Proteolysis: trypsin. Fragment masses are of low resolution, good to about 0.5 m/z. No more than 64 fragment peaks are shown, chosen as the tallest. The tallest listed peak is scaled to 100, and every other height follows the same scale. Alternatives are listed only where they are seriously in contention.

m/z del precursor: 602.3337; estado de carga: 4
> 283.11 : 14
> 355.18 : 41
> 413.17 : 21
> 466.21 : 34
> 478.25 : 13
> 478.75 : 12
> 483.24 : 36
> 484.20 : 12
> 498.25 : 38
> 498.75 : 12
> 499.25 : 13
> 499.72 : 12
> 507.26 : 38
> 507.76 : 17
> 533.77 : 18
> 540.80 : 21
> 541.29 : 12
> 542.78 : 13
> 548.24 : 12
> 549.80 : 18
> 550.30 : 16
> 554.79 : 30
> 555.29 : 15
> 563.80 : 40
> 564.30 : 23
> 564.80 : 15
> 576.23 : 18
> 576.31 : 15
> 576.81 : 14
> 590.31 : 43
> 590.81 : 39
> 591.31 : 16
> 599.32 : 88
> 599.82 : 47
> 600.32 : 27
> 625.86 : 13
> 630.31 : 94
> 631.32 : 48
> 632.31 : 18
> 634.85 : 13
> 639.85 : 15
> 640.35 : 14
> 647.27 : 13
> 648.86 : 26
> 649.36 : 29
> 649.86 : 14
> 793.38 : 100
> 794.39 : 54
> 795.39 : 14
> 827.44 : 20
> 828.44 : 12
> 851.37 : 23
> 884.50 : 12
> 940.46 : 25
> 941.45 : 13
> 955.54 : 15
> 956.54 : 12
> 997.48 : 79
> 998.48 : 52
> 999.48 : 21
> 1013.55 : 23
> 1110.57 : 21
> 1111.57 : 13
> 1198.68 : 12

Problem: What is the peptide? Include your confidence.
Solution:
1) ELKNGRLAMIAVLGFYFQHAK	firm, 99%

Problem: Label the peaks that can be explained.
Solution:
ion	m/z
y3	355.18
y4-NH3	466.21
y4	483.24
y4 isotope	484.20
b9++	507.26
b10-H2O++	554.79
b10++	563.80
b11-H2O++	590.31
b11++	599.32
y5	630.31
y5 isotope	631.32
b12-H2O++	639.85
b12++	649.36
y6	793.38
y6 isotope	794.39
y7	940.46
y7 isotope	941.45
y8	997.48
y8 isotope	998.48
b9	1013.55
y9	1110.57
y9 isotope	1111.57

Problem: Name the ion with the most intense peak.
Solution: What appears at m/z 793.38 is y6, namely the last 6 residues (YFQHAK), charge 1+.

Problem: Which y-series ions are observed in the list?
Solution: y3, y4, y5, y6, y7, y8 and y9.

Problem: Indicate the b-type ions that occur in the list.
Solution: b9, b10, b11 and b12.

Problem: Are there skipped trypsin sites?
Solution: It contains 2, located after K3 and R6.